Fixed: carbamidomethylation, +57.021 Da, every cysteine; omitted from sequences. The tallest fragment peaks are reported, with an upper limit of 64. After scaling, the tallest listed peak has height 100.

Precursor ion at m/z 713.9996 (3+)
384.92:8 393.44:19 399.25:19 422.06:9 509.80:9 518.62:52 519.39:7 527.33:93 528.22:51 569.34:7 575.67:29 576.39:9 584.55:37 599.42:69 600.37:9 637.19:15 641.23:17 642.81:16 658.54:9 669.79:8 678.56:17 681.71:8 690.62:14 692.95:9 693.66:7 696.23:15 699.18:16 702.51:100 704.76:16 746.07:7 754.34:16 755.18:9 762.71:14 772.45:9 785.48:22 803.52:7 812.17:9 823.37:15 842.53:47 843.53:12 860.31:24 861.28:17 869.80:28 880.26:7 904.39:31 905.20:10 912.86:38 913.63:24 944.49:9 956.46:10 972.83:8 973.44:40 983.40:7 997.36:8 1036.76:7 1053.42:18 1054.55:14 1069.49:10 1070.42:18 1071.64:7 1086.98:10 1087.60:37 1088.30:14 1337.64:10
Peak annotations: y6 2+ 393.44 | y3 399.25 | y9 2+ 527.33 | y10 2+ 584.55 | y5 599.42 | y5 M+1 600.37 | y17 3+ 642.81 | b12 2+ 678.56 | y12 2+ 690.62 | y13 2+ 754.34 | y6 785.48 | y14 2+ 812.17 | y7 842.53 | y7 M+1 843.53 | b7 860.31 | b7 M+1 861.28 | y15 2+ 869.80 | y16 2+ 912.86 | y8 956.46 | b8 973.44 | b17 2+ 983.40 | y9 1053.42 | y9 M+1 1054.55 | b9 1087.60 | b12-H2O 1337.64
Shortlist:
  [+27.9949]-WTSDDKVINPNGWAESHR: 90%
Mods: formylation on the N-terminus
Chemical formula: C93H134N28O31
Monoisotopic mass: 2138.9770 Da
Precursor error: -0.0 ppm
Intensity explained: 51%
Bonds covered: 15 of 17
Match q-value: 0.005
Neutral mass: 2138.977 Da
Residues whose order the peaks leave open: A14-E15, S16-H17

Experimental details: Sample from Verticillium longisporum. Sample details: strain: Vl43; material: culture supernatant (exoproteome); medium: simulated xylem medium; time: 4 days in test medium after 4 days pre-culture. Proteolysis: trypsin. Instrument used: LTQ Orbitrap Velos. Fragmentation used: CID. Fragment tolerance: 0.5 m/z.